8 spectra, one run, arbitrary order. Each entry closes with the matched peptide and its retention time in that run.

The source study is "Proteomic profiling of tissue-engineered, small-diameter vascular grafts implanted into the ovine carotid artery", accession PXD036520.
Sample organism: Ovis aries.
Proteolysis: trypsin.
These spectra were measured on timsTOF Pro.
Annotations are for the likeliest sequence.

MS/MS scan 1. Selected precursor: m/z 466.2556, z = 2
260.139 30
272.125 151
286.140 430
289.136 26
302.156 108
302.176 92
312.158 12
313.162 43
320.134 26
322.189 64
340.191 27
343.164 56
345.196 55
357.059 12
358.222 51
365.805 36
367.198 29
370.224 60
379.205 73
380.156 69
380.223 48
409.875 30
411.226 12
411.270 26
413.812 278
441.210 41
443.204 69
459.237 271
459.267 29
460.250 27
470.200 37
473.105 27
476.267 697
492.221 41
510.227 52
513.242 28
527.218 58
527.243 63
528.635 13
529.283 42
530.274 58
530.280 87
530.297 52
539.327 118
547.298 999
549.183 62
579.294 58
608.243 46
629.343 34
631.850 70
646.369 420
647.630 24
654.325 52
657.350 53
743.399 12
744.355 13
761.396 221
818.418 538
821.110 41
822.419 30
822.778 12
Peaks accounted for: int. GDV (272.125), b_3 (286.140), y_2 (322.189), int. GDVA (343.164), b_4-H2O (367.198), y_3 (379.205), y_4-NH3 (459.237), y_4 (476.267), y_5-NH3 (530.274), y_5 (547.298), y_6-NH3 (629.343), y_6 (646.369), y_7 (761.396), y_8 (818.418)
Hits:
* LGDVAPGFR, probability 0.99
Elution time: 20.6 minutes

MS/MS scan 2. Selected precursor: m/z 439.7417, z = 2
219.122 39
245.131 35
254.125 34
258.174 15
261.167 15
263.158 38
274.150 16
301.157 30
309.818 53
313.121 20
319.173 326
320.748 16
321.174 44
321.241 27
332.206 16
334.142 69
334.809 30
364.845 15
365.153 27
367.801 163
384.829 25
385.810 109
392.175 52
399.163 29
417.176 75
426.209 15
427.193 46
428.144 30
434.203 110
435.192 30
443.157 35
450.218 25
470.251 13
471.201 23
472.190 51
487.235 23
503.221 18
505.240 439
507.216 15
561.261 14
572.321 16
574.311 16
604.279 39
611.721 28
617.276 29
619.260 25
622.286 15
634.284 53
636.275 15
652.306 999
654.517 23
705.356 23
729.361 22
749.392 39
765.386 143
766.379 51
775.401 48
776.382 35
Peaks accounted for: y_3-H2O (301.157), y_3 (319.173), int. FAD (334.142), y_4-NH3 (417.176), y_4 (434.203), y_5-H2O (487.235), y_5 (505.240), y_6-H2O (634.284), y_6 (652.306), y_7 (765.386)
Hits:
* LLFADGSR, probability 0.99
Elution time: 22.1 minutes

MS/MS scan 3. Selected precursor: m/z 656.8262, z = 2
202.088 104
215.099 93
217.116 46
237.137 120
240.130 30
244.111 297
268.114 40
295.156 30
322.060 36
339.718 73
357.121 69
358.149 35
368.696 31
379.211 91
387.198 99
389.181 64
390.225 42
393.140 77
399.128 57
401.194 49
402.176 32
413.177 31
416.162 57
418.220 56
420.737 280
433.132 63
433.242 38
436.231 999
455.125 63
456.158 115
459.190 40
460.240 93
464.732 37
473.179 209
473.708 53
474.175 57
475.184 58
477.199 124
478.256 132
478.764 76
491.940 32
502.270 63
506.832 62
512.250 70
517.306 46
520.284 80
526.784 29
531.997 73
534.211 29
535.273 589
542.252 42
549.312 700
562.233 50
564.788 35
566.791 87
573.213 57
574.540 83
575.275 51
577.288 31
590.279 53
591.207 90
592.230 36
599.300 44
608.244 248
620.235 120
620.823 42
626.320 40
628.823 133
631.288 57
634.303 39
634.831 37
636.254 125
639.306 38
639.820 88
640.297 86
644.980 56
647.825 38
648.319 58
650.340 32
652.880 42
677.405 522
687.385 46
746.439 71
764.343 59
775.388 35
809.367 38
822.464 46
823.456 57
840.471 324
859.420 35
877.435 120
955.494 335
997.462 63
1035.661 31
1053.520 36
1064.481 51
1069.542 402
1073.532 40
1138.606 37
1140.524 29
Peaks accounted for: b_2 (244.111), b_3 (358.149), y_3 (379.211), int. NDY (393.140), y_4-H2O (418.220), y_7^2 (420.737), y_4 (436.231), b_4-NH3 (456.158), b_4 (473.179), y_8^2 (478.256), y_9^2 (535.273), y_5 (549.312), a_5 (608.244), b_5 (636.254), precursor-H2O^2 (647.825), precursor-NH3^2 (648.319), y_6 (677.405), b_6 (764.343), y_7-NH3 (823.456), y_7 (840.471), b_7-H2O (859.420), b_7 (877.435), y_8 (955.494), b_9-NH3 (1064.481), y_9 (1069.542)
Hits:
* GWNDYKLGFGR, probability 0.99
Elution time: 28.3 minutes

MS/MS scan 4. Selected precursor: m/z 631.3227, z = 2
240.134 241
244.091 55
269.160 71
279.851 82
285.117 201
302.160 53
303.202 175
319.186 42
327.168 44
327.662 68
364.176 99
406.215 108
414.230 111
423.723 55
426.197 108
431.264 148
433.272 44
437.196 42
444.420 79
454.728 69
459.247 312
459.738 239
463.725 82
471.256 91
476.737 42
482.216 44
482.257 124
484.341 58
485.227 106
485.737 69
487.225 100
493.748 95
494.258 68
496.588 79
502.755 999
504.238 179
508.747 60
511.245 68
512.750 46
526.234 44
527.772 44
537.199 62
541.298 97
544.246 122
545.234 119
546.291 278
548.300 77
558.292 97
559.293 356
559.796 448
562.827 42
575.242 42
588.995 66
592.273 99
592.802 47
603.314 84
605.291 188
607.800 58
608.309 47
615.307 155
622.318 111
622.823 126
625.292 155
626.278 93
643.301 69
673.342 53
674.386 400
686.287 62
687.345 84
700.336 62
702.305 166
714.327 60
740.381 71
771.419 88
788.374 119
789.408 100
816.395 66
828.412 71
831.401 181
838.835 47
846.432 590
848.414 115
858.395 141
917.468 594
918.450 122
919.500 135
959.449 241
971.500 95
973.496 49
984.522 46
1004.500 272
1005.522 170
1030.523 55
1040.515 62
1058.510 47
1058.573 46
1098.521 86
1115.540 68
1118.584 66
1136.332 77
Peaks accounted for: b_3-H2O (240.134), y_3 (303.202), b_4-H2O (327.168), y_4-NH3 (414.230), y_8^2 (423.723), y_4 (431.264), y_9^2 (459.247), int. KDQV (471.256), y_10-H2O^2 (493.748), y_10^2 (502.755), y_5 (546.291), y_11^2 (559.293), y_11^2 13C (559.796), precursor-H2O^2 (622.318), precursor-H2O^2 13C (622.823), y_6 (674.386), y_7 (789.408), y_8-H2O (828.412), b_9 (831.401), y_8 (846.432), y_9 (917.468), b_10 (959.449), y_10 (1004.500), a_11 (1030.523), b_11-H2O (1040.515), b_11 (1058.510), b_12-NH3 (1098.521), b_12 (1115.540)
Hits:
* GSLSAGDKDQVGK, probability 0.99
Elution time: 7.7 minutes

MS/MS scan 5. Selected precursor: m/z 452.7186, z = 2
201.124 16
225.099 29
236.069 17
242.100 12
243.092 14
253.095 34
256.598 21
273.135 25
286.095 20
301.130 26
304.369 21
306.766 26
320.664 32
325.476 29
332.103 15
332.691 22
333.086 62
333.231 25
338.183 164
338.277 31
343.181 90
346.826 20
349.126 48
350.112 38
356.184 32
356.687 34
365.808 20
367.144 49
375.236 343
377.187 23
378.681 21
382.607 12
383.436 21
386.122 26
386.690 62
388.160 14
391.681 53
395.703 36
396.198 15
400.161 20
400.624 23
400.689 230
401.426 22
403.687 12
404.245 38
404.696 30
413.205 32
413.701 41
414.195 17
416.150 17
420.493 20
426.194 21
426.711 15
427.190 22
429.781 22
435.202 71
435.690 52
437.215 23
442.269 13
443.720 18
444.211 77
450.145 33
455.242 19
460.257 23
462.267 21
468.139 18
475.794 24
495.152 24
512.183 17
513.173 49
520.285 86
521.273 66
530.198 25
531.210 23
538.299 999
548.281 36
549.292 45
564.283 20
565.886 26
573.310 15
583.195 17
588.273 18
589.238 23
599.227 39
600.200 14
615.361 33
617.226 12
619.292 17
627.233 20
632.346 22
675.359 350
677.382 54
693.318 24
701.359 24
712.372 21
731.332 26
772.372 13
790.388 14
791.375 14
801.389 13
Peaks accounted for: int. SI (201.124), int. DH-CO (225.099), int. DH (253.095), b_4-H2O^2 (256.598), int. HY-CO (273.135), int. HY (301.130), y_5^2 (338.183), b_3-H2O (349.126), b_3-NH3 (350.112), y_3 (375.236), y_6-H2O^2 (386.690), int. HYS (388.160), precursor-NH3^2 (444.211), b_4-H2O (512.183), b_4-NH3 (513.173), y_4-H2O (520.285), y_4-NH3 (521.273), b_4 (530.198), y_4 (538.299), a_5 (589.238), b_5-H2O (599.227), b_5-NH3 (600.200), b_5 (617.226), y_5 (675.359), y_6-H2O (772.372), y_6 (790.388)
Hits:
* NDHYSIR, probability 0.99
Elution time: 7.5 minutes

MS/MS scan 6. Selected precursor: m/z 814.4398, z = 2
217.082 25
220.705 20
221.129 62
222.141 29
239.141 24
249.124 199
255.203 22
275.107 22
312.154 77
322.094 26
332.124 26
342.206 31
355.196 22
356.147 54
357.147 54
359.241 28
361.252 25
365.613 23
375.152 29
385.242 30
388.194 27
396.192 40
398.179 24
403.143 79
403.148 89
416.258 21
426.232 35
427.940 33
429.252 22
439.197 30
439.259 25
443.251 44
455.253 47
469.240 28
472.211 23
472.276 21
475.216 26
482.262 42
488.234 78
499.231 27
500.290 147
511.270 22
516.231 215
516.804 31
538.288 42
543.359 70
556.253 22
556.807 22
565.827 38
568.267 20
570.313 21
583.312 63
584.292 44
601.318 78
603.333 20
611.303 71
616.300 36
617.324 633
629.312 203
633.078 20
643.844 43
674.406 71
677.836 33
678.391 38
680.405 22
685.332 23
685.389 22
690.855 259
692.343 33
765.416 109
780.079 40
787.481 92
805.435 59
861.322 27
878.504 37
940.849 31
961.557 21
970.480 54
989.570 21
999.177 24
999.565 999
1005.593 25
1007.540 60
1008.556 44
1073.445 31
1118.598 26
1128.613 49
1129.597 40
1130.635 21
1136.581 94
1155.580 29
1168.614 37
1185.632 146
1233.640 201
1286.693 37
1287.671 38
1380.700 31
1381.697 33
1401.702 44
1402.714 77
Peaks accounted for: b_3 (342.206), y_3 (359.241), int. DTGE (403.148), int. LMLA (429.252), b_4 (443.251), b_5-H2O (482.262), y_9^2 (500.290), y_5 (543.359), a_6 (601.318), b_6-H2O (611.303), b_6 (629.312), y_12^2 (643.844), y_6 (674.406), y_13-H2O^2 (692.343), y_7 (787.481), precursor-H2O^2 (805.435), y_9 (999.565), y_10 (1128.613), y_11-NH3 (1168.614), y_11 (1185.632), y_12 (1286.693), y_13 (1401.702)
Hits:
* LLDTGEPDLMLAALR, probability 0.99
Probably mixed in: TFFPEEISSMVLTK, 2+, precursor 814.91. Ions: b_2 (249.124), b_3 (396.192), y_6 (678.391), y_7 (765.416), y_8 (878.504), y_9 (1007.540), y_11 (1233.640)
Elution time: 47.9 minutes

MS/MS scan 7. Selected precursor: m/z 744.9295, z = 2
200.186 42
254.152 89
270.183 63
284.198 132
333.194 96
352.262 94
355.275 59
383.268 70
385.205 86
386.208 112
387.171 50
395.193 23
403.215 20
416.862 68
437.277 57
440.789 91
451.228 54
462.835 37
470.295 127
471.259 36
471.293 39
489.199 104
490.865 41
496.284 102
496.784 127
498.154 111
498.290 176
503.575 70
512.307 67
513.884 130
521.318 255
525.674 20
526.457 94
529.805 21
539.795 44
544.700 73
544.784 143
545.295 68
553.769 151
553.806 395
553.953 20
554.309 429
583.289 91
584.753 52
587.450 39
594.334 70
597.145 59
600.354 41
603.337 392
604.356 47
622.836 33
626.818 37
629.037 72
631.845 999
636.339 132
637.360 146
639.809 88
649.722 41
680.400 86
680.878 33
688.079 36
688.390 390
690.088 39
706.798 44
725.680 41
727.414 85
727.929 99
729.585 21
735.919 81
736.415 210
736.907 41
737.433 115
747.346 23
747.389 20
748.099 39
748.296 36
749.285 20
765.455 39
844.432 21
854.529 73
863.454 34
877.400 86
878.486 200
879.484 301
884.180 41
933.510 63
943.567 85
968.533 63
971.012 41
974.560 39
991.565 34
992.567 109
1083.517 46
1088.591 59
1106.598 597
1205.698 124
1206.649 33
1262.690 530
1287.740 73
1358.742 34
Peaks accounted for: int. IGV (270.183), b_3 (284.198), b_4 (383.268), a_5 (470.295), int. DINK (471.259), y_8^2 (496.284), y_8^2 13C (496.784), b_5 (498.290), y_4 (521.318), y_9-NH3^2 (545.295), y_9^2 (553.806), y_9^2 13C (554.309), y_10-H2O^2 (594.334), y_10^2 (603.337), y_11-H2O^2 (622.836), y_11^2 (631.845), y_5 (636.339), y_12^2 (688.390), precursor-H2O^2 (735.919), precursor-NH3^2 (736.415), y_7 (878.486), b_9 (968.533), y_8-NH3 (974.560), y_8 (991.565), y_9-H2O (1088.591), y_9 (1106.598), y_11 (1262.690), y_12-NH3 (1358.742)
Hits:
* IIGVDINKDKFAR, probability 0.99
Elution time: 21.5 minutes

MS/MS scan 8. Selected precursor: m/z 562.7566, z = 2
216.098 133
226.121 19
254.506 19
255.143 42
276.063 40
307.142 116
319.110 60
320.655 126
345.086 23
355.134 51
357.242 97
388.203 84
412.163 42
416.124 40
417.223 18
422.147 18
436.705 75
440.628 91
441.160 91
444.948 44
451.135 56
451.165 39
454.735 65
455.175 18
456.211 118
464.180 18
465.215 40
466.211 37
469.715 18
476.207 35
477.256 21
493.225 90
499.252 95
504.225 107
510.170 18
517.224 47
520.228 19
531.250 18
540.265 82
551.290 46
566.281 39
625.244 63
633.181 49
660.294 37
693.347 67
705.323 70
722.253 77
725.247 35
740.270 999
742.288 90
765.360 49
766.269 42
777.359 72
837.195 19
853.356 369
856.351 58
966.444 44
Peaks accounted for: y_2 (307.142), y_4 (465.215), y_5 (625.244), b_6 (660.294), y_6-H2O (722.253), y_6 (740.270), y_7 (853.356), y_8 (966.444)
Hits:
* GTILDC(cam)SAC(cam)K, probability 0.99
Elution time: 14.4 minutes